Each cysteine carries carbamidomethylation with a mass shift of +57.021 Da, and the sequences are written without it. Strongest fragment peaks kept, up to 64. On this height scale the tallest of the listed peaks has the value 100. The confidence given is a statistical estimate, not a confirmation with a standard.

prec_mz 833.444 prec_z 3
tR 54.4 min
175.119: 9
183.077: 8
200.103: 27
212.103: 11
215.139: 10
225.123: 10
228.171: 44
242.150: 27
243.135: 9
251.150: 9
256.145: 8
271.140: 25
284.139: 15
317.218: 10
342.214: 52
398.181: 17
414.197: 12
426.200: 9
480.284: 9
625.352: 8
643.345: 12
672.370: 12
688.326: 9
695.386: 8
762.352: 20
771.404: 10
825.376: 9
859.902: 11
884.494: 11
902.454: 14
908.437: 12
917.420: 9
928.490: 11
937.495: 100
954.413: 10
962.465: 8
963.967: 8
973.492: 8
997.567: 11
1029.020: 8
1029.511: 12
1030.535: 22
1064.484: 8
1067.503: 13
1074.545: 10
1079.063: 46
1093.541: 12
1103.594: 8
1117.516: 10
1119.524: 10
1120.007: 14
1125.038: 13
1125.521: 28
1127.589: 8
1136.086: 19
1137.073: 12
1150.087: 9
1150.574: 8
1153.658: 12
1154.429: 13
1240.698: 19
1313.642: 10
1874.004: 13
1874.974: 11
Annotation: {"937.495": "y17²⁺", "342.214": "b3", "1079.063": "y19²⁺", "228.171": "b2", "242.150": "int LQ", "1030.535": "y18²⁺", "1240.698": "y11", "1136.086": "y20²⁺", "398.181": "int NPW", "284.139": "int PW", "1874.004": "y17", "1153.658": "y10", "643.345": "y5", "928.490": "b17²⁺", "884.494": "y7", "997.567": "y8", "212.103": "int NP", "771.404": "y6", "317.218": "y3", "480.284": "y4", "426.200": "int PNVD", "256.145": "int PW-CO", "625.352": "b5"}
Proposed sequence: VKNPWPNVDAHSGVLLQYYGLK - 99%
Modified residues: none
Calculated mass: 2497.3118 Da
Matched intensity: 51%
Bonds covered: 12 of 21
From protein: Citrate synthase (PSYICH_LOCUS8557, A0A9P0CYN4)

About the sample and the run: The analysed material came from Psylliodes chrysocephalus. Enzyme used for proteolysis: trypsin. Spectra were acquired by HCD fragmentation; the instrument was Q Exactive.